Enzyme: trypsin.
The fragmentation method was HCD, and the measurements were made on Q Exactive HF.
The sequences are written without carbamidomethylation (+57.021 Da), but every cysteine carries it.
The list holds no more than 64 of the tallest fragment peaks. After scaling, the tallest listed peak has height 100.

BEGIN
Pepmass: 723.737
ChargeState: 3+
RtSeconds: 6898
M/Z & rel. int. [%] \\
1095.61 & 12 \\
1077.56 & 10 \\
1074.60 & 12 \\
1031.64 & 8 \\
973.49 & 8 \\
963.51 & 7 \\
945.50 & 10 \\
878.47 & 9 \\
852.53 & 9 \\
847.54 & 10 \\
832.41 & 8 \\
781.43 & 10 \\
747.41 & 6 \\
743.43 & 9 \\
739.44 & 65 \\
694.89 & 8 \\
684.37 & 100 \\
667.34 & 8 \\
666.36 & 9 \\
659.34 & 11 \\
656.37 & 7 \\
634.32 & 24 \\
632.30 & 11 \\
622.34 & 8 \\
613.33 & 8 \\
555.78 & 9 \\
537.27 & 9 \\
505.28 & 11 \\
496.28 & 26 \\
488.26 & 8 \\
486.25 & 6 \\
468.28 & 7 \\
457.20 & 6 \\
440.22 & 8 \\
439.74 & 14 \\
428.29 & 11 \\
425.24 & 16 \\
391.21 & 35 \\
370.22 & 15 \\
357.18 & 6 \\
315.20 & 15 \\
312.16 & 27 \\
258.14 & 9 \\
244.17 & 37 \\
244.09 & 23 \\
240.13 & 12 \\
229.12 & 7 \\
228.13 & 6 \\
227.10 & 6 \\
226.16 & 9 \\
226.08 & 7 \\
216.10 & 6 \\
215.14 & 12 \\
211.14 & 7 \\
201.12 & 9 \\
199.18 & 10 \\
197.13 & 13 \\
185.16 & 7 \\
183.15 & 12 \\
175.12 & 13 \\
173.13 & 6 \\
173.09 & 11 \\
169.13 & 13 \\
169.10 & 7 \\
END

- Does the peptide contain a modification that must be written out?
  No, nothing to report.

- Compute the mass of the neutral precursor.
  2168.189 Da, calculated as (m/z − 1.00728) × 3.

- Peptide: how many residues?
  It has 21 residues.

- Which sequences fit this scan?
  #1 KVEQAGAPPPVNEIPVDIAPK [0.99]

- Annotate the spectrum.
  int(AP) at 169.10, int(PV-CO) at 169.13, int(PV) at 197.13, int(VE-CO) at 201.12, b2-NH3 at 211.14, int(NE-CO) at 216.10, int(NE-H2O) at 226.08, y2-H2O at 226.16, int(VE) at 229.12, int(NE) at 244.09, y2 at 244.17, int(PVD) at 312.16, y3 at 315.20, int(VEQ) at 357.18, y7^2 at 370.22, b8^2 at 391.21, int(IPVD) at 425.24, y4 at 428.29, b9^2 at 439.74, int(PVNE) at 440.22, b10^2 at 488.26, int(PVDIA) at 496.28, int(PPPVN) at 505.28, int(PPVNE) at 537.27, b6 at 613.33, int(PPPVNE) at 634.32, b13^2 at 659.34, b7-H2O at 666.36, b7-NH3 at 667.34, b7 at 684.37, y13^2 at 694.89, y7 at 739.44, y14^2 at 743.43, b8 at 781.43, y8 at 852.53, b9 at 878.47, b19^2 at 963.51, b11 at 1074.60, y10 at 1095.61